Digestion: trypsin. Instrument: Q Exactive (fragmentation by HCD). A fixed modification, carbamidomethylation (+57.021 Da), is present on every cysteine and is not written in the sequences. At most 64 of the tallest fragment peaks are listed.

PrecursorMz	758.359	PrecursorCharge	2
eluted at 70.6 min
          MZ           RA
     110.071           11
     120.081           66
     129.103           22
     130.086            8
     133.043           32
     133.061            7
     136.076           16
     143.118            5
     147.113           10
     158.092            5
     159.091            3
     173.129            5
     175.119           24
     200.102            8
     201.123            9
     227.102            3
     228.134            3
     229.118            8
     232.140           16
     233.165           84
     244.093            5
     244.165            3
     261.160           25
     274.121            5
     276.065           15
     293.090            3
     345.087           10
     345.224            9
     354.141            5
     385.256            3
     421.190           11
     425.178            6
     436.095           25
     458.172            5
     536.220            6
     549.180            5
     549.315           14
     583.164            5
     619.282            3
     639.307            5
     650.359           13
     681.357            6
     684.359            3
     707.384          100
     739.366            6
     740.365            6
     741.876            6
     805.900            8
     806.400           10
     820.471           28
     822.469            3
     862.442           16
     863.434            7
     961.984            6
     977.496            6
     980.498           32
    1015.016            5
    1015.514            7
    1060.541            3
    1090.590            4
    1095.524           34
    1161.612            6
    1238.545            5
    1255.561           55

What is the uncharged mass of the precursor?
The value is 1514.703 Da, the product of (m/z − 1.00728) and 2.

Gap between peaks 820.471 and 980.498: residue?
Observed 160.027, residue mass 160.031, matched to cysteine (C) with carbamidomethylation.

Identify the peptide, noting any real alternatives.
FICDCIGTGFLGR (99%)

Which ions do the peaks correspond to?
120.081 [imm. F], 133.043 [imm. C(cam)], 158.092 [y1-17], 175.119 [y1], 232.140 [y2], 233.165 [a2], 261.160 [b2], 274.121 [int. IC], 276.065 [int. CD], 345.224 [y3], 421.190 [b3], 436.095 [int. CDC], 536.220 [b4], 549.180 [int. ICDC], 549.315 [y5], 619.282 [y11-18^2], 650.359 [y6], 707.384 [y7], 820.471 [y8], 980.498 [y9], 1095.524 [y10], 1255.561 [y11]

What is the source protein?
Neurexin-2 (NRXN2, Q9P2S2, Homo sapiens), residues 712 to 724.